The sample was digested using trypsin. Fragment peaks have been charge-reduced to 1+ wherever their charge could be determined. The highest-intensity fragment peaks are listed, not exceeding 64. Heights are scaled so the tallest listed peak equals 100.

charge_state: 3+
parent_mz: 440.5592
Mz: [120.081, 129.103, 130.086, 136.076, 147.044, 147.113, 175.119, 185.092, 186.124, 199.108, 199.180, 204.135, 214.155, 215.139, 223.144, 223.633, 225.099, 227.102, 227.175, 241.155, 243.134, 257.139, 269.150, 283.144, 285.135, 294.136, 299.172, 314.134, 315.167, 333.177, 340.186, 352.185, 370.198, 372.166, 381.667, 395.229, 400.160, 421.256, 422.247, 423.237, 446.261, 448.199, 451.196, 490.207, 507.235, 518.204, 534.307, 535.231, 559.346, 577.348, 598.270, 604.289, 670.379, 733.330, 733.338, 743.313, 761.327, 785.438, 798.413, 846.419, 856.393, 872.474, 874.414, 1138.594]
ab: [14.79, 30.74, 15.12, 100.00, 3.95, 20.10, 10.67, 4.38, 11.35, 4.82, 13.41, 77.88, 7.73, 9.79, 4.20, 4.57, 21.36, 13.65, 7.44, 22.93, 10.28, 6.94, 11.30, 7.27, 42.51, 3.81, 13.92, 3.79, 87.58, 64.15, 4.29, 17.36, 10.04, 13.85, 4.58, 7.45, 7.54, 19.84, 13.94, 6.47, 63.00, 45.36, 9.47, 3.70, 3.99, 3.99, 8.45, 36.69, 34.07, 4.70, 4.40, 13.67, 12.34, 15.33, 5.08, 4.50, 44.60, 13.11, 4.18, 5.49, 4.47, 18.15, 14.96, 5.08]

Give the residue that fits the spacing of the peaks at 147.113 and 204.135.
Subtraction gives 57.022, which matches the residue mass of glycine (G) (57.021).

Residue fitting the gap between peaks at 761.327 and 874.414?
For a gap of 113.087, the match is leucine or isoleucine (L/I), with residue mass 113.084.

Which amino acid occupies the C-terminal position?
K, lysine.

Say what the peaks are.
147.113 y1, 204.135 y2, 333.177 y3, 446.261 y4, 223.633 y4^2+, 559.346 y5, 785.438 y7, 872.474 y8, 448.199 b3, 535.231 b4, 761.327 b6, 874.414 b7, 129.103 y1-18, 130.086 y1-17, 186.124 y2-18, 315.167 y3-18, 670.379 y6-18, 1138.594 y10-18, 743.313 b6-18, 372.166 b6-18^2+, 856.393 b7-18, 283.144 a2, 507.235 a4, 733.330 a6, 846.419 a7, 185.092 internal-SP, 199.108 internal-PE-28, 199.180 internal-LI-28, 215.139 internal-EL-28, 225.099 internal-HS, 227.102 internal-PE, 227.175 internal-LI, 243.134 internal-EL, 257.139 internal-FH-28, 285.135 internal-FH, 314.134 internal-SPE, 340.186 internal-PEL, 451.196 internal-HSPE, 120.081 Imm-F, 136.076 Imm-Y

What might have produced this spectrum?
1) YFHSPELIEGK [firm]

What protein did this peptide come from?
Uncharacterized protein LOC113492663 (LOC113492663, A0A7E5VCN3, Trichoplusia ni), residues 161 to 171.